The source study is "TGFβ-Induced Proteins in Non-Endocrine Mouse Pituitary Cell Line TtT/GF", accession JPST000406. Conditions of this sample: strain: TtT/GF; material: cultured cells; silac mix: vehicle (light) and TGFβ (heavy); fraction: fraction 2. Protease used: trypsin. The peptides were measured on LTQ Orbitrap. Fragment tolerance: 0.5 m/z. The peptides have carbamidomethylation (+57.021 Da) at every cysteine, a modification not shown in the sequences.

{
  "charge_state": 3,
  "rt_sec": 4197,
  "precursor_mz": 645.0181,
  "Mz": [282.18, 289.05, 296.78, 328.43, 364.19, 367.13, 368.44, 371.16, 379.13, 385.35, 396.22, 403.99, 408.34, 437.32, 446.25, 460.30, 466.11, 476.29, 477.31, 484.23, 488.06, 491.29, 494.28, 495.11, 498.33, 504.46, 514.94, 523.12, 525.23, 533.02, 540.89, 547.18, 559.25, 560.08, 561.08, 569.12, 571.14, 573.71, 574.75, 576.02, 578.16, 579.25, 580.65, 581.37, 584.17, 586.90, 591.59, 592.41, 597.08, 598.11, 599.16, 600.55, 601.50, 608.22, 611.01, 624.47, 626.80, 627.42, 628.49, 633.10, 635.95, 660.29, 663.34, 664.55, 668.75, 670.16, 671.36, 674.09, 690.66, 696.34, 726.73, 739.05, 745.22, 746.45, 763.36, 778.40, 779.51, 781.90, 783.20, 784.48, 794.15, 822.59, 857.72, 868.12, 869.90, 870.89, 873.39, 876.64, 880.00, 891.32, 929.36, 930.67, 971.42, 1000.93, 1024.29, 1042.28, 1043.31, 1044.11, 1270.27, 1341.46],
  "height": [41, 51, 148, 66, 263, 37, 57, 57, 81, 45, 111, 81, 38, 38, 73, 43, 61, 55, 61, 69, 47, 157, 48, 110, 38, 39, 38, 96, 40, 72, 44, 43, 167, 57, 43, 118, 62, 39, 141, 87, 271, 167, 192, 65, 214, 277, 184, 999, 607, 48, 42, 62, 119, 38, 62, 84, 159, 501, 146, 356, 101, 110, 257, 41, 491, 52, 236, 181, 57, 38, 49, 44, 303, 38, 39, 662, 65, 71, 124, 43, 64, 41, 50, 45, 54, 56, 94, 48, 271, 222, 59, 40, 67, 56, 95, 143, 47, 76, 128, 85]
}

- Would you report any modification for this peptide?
  Yes (a heavy SILAC label on R19).

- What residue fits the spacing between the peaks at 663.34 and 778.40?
  Spacing 115.06 -> aspartate (D), residue mass 115.03.

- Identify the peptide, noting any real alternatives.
    SSPVIIDASTAIDAPSNLR[Label:13C(6)], confident, 99%

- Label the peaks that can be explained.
  y4 = 495.11 | y5 = 592.41 | y5^2 = 296.78 | y6 = 663.34 | y7 = 778.40 | y8 = 891.32 | y11^2 = 576.02 | y13^2 = 668.75 | y15^2 = 781.90 | y17^2 = 880.00 | b4 = 371.16 | b5 = 484.23 | b6 = 597.08 | b8 = 783.20 | b10 = 971.42 | b11 = 1042.28 | b12^2 = 578.16 | b13^2 = 635.95 | b14 = 1341.46 | b14^2 = 671.36 | y8-H2O = 873.39 | b13-H2O^2 = 626.80 | b6 iso1 = 598.11 | y7 iso1 = 779.51 | b11 iso1 = 1043.31

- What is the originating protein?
  Fibronectin (Fn1, P11276), residues 1982 to 2000.